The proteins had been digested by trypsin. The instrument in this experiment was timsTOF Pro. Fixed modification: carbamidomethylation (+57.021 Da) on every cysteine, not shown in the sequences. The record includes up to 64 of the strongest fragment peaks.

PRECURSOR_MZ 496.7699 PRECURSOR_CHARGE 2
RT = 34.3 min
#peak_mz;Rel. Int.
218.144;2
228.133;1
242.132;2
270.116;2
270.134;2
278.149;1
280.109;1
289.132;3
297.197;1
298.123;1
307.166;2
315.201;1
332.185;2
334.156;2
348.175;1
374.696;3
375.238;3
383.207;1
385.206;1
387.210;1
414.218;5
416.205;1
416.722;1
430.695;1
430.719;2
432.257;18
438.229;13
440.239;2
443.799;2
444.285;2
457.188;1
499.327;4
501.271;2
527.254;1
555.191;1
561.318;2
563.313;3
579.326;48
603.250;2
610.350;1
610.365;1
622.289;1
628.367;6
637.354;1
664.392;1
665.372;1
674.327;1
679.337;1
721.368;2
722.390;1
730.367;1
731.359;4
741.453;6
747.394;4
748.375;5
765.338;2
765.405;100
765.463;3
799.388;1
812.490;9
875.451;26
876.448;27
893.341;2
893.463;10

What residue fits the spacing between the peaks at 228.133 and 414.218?
The spacing comes out at 186.085. That corresponds to tryptophan (W), residue mass 186.079.

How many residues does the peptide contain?
Residues: 8.

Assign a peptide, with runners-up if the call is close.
{"VQWFGTVR": "99%"}

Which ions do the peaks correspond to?
b2 228.133 | int WF 334.156 | y6-17(2+) 374.696 | y3 375.238 | y6(2+) 383.207 | b3 414.218 | y4 432.257 | y7-18(2+) 438.229 | y5-18 561.318 | y5 579.326 | y6-18 747.394 | y6-17 748.375 | y6 765.405 | y7-18 875.451 | y7-17 876.448 | y7 893.463

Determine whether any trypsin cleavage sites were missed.
Zero missed sites.